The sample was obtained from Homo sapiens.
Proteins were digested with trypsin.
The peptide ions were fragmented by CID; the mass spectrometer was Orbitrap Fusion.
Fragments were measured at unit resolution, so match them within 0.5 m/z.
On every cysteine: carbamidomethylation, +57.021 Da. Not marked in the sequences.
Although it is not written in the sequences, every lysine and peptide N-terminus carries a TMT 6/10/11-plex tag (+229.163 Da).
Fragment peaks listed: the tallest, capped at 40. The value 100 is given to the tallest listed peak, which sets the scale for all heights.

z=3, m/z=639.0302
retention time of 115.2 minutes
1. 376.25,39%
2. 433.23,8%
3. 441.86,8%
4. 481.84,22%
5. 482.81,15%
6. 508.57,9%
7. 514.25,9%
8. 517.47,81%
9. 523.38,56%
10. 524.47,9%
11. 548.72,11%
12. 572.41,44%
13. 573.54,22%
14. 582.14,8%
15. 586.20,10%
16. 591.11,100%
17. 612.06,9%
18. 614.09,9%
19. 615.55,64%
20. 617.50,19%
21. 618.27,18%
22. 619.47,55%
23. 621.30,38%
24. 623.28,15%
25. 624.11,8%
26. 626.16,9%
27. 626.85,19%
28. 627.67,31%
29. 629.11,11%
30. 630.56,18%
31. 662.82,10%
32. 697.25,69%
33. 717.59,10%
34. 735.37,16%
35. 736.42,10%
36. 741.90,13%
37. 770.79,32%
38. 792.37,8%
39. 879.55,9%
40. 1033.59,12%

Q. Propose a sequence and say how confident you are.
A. YSPSQIGAFVLM[Oxidation]K (99%)

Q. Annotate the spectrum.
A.
m/z 376.25: y1
m/z 441.86: y5 2+
m/z 481.84: b7 2+
m/z 517.47: b8 2+
m/z 523.38: y2
m/z 524.47: y2 isotope
m/z 582.14: b9-H2O 2+
m/z 591.11: b9 2+
m/z 626.85: y9 2+
m/z 697.25: b11 2+
m/z 735.37: y4
m/z 736.42: y4 isotope
m/z 770.79: b12 2+
m/z 792.37: b5
m/z 1033.59: b8